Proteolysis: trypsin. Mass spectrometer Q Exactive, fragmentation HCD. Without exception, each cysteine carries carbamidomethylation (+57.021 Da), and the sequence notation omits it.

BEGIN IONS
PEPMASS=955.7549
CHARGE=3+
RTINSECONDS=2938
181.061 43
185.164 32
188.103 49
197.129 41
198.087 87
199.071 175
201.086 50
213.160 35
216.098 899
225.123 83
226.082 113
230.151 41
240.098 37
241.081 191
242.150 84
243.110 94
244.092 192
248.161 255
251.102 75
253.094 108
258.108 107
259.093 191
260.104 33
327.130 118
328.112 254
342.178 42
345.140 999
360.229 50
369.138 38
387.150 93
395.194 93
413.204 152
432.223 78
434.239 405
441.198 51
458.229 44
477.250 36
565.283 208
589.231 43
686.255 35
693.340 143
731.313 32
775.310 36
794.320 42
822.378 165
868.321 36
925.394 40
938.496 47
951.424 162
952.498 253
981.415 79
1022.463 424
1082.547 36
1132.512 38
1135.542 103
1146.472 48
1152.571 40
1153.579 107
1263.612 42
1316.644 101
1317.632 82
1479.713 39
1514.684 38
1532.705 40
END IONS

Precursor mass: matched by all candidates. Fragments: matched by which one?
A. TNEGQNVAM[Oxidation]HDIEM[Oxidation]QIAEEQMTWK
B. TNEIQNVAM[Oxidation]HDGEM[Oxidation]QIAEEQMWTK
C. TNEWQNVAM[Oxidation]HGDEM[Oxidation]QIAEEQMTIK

B

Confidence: almost certain, 99%
Ion assignments:
* 248.161 = y2
* 434.239 = y3
* 565.283 = y4
* 693.340 = y5
* 822.378 = y6
* 951.424 = y7
* 1022.463 = y8
* 1135.542 = y9
* 1263.612 = y10
* 216.098 = b2
* 345.140 = b3
* 458.229 = b4
* 230.151 = y2-H2O
* 1532.705 = y13-CH4SO
* 198.087 = b2-H2O
* 199.071 = b2-NH3
* 327.130 = b3-H2O
* 328.112 = b3-NH3
* 441.198 = b4-NH3
* 188.103 = a2
* 201.086 = int AE
* 226.082 = int NE-H2O
* 240.098 = int EQ-H2O
* 241.081 = int EE-H2O
* 242.150 = int IQ
* 243.110 = int QN
* 244.092 = int NE
* 253.094 = int HD
* 258.108 = int EQ
* 259.093 = int EE
* 260.104 = int QM
* 342.178 = int QNV
* 369.138 = int EEQ-H2O
* 387.150 = int EEQ